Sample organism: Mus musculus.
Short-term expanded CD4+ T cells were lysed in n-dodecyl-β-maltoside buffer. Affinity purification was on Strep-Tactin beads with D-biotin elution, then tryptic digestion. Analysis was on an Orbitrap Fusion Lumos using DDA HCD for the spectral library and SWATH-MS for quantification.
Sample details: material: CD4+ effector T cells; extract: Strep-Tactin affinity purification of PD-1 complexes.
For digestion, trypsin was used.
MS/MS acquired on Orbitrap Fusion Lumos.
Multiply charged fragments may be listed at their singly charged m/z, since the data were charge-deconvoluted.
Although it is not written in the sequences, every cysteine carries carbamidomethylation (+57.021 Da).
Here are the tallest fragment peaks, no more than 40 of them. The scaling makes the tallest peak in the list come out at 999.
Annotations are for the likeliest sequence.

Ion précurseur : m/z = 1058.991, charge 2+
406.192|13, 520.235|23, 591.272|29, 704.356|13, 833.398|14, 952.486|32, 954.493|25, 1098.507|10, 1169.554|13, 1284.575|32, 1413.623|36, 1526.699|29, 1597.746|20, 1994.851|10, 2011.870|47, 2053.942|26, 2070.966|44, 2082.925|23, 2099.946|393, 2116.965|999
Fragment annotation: 2116.965 is prec+, 1413.623 is b12+, 1284.575 is b11+, 591.272 is y6+, 1526.699 is b13+, 520.235 is y5+, 1597.746 is b14+, 833.398 is y8+, 704.356 is y7+, 1169.554 is b10+, 406.192 is y4+, 1098.507 is b9+
Likeliest peptide: QAQQERDELADEIANSS(fo)GK (prob. 20%) / QAQQERDELADEIANS(fo)SGK (prob. 20%)
The doubt is over which residue is modified.